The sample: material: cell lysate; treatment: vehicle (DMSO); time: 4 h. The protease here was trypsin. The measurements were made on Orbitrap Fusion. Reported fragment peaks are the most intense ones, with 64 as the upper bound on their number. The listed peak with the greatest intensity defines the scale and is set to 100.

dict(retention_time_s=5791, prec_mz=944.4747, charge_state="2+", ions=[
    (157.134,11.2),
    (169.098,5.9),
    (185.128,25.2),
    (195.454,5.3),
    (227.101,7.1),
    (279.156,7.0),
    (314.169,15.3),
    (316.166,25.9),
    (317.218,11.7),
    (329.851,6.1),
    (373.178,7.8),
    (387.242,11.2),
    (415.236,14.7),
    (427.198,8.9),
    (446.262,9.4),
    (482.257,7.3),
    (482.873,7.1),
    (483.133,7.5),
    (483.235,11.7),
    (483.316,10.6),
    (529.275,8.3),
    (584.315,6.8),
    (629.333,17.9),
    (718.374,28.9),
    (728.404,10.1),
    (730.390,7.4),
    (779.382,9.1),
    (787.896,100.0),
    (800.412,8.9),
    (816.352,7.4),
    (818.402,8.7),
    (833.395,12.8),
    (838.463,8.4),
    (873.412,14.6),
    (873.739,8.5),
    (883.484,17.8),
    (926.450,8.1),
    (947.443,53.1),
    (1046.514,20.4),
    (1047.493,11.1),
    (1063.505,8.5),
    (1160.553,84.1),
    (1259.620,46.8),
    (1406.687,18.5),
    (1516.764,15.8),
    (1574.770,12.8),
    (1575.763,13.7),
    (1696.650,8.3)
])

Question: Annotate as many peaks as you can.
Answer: y3 +GLK = 317.218 | y4 +E = 446.262 | y7 +GTN = 718.374 | y8 +D = 833.395 | y9 +N = 947.443 | y10 +V = 1046.514 | y11 +N = 1160.553 | y12 +V = 1259.620 | y13 +F = 1406.687 | y15 +PA = 1574.770 | y15(2+) = 787.896 | b2 +LA = 185.128 | b3 +E = 314.169 | b5 +PA = 482.257 | b6 +F = 629.333 | b7 +V = 728.404 | y15-17(2+) = 779.382 | a2 = 157.134 | internal PA = 169.098 | internal EP = 227.101 | internal PAF = 316.166 | internal PAFV = 415.236 | internal PAFVN = 529.275 | y15 13C = 1575.763

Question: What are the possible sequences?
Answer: LAEPAFVNVNDGTNEGLK (99%)

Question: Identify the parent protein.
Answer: Glutamine amidotransferase domain-containing protein (CLOSTASPAR_06774, C0DBW7, [Clostridium] asparagiforme), residues 40 to 57.

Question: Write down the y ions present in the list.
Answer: y3, y4, y7, y8, y9, y10, y11, y12, y13 and y15.